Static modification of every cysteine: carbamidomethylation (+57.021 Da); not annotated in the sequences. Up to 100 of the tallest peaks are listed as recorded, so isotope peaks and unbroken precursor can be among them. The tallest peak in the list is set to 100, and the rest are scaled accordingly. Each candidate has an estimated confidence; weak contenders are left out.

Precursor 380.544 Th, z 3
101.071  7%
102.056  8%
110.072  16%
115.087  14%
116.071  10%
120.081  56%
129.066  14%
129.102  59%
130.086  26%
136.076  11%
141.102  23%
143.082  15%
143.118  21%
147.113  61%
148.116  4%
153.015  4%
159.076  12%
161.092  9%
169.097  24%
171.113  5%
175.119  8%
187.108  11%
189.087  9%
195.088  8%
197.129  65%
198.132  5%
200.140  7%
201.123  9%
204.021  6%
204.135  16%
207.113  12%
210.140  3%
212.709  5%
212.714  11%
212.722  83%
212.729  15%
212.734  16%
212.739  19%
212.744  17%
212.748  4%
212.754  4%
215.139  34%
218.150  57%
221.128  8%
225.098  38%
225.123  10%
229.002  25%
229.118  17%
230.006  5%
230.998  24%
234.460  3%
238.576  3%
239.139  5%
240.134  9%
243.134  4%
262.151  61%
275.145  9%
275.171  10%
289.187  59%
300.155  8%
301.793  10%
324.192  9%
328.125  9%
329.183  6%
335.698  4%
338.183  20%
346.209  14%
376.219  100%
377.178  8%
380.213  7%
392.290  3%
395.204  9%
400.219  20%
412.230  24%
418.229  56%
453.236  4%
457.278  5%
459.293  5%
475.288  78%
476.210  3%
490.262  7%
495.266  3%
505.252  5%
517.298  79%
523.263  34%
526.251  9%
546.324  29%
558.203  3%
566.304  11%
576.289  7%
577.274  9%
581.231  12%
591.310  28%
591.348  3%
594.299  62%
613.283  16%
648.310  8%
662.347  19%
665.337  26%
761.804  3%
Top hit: SHLGQAAVSAAK
Est. probability: 99%
Modified residues: none | Molecular formula: C48H82N16O16 | Calculated mass: 1138.6095 Da | Explained intensity: 40% | Neutral mass: 1138.610 Da | Order not fixed by the main ion series: S1-H2
Labelled peaks:
  101.071 immonium Q
  110.072 immonium H
  129.102 y1-H2O
  130.086 y1-NH3
  147.113 y1
  148.116 y1 isotope
  200.140 y2-H2O
  201.123 y2-NH3
  218.150 y2
  225.098 b2
  289.187 y3
  329.183 internal-AAVS
  338.183 b3
  376.219 y4
  395.204 b4
  457.278 y5-H2O
  475.288 y5
  495.266 a5
  505.252 b5-H2O
  523.263 b5
  546.324 y6
  566.304 a6
  576.289 b6-H2O
  577.274 b6-NH3
  594.299 b6
  648.310 b7-NH3
  665.337 b7

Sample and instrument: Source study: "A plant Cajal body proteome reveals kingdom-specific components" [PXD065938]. The sample analysed here came from Nicotiana benthamiana. Experimental condition: material: leaf; extract: streptavidin-enriched biotinylated proteins; treatment: biotin labelling; method: Q Exactive HF, top7; pooled peak list. Proteins were cut into peptides with trypsin. The software merged each recognised isotope cluster into one peak at charge 1.